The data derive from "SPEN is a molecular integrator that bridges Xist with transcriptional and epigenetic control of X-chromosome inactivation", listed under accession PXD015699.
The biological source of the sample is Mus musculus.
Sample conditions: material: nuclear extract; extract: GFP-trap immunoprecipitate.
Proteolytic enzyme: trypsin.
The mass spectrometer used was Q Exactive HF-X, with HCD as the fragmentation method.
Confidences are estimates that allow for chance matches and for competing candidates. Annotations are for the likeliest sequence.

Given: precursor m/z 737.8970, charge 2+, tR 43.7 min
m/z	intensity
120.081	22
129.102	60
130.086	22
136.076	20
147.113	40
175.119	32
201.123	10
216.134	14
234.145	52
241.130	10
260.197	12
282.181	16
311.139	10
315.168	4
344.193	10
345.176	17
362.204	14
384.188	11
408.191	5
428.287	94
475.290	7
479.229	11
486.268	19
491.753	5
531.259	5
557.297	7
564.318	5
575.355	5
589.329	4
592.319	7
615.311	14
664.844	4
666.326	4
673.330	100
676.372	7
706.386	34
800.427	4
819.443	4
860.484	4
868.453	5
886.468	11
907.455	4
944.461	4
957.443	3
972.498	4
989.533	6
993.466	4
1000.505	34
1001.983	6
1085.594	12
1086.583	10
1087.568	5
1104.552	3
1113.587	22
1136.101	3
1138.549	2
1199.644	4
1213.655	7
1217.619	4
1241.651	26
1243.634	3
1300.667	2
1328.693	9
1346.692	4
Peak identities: 129.102 -> y1-H2O; 130.086 -> y1-NH3; 147.113 -> y1; 216.134 -> y2-H2O; 234.145 -> y2; 241.130 -> b2-NH3; 315.168 -> int SNL; 344.193 -> y3-H2O; 345.176 -> y3-NH3; 362.204 -> y3; 475.290 -> y4; 486.268 -> b4; 491.753 -> b9-H2O++; 557.297 -> b10++; 589.329 -> y5; 615.311 -> b5; 664.844 -> b12++; 676.372 -> y6; 860.484 -> y8; 868.453 -> b8-H2O; 886.468 -> b8; 972.498 -> y9-NH3; 989.533 -> y9; 1000.505 -> b9; 1085.594 -> a10; 1104.552 -> y10; 1113.587 -> b10; 1199.644 -> y11-H2O; 1213.655 -> a11; 1217.619 -> y11; 1241.651 -> b11; 1328.693 -> b12
Peptide: TRIDEIASNLQSK
How sure: confident
Competing matches: none
Elemental formula: C61H107N19O23
Calculated mass: 1473.7787 Da
Explained intensity: 50%
Bond coverage: 10 of 12
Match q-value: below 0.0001
Protein: Zinc finger protein 462 (Znf462, B1AWL2)
Species: Mus musculus
Order taken from the database: T1-R2, I6-A7